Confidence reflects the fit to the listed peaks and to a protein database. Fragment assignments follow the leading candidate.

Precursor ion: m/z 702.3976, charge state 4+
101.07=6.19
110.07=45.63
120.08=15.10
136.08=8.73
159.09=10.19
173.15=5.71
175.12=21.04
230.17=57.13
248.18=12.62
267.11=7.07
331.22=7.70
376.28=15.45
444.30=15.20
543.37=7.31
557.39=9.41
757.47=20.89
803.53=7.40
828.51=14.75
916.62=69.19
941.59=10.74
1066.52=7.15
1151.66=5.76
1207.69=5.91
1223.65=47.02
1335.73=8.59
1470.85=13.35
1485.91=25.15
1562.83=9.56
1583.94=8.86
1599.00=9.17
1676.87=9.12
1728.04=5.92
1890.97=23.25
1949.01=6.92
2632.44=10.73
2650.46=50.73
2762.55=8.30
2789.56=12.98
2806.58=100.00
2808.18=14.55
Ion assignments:
175.12 → y1 +R
803.53 → y5
916.62 → y6 +I
1470.85 → y11
1583.94 → y12 +I
331.22 → b1 +[TMT6plex]-T
444.30 → b2 +I
557.39 → b3 +L
1223.65 → b9
1562.83 → b12 +IPE
1676.87 → b13 +N
1890.97 → b15 +VD
2806.58 → prec
101.07 → immonium Q
230.17 → cleaved tag
Best hit: [TMT6plex]-TILSNQTVDIPENVDITLK[TMT6plex]GR plus a sodium ion in place of a proton (+21.982 Da), site not determined
Reliability: probable
From protein: Large ribosomal subunit protein uL6 (RPL9, P32969); Residues: 3-23

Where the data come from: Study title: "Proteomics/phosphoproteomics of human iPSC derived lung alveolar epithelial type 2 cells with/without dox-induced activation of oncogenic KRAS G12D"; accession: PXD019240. Organism of origin: Homo sapiens. Recorded for this sample: strain: iPSC line with NKX2-1 GFP and SFTPC tdTomato reporters; material: iPSC-derived alveolar epithelial type 2 cells; genotype: doxycycline-inducible KRAS G12D in AAVS1; extract: whole proteome; tmt mix: doxycycline vs vehicle. Digestion: trypsin. MS/MS acquired on Q Exactive HF-X. Processing: isotope clusters collapsed and converted to charge 1; other peaks left as measured.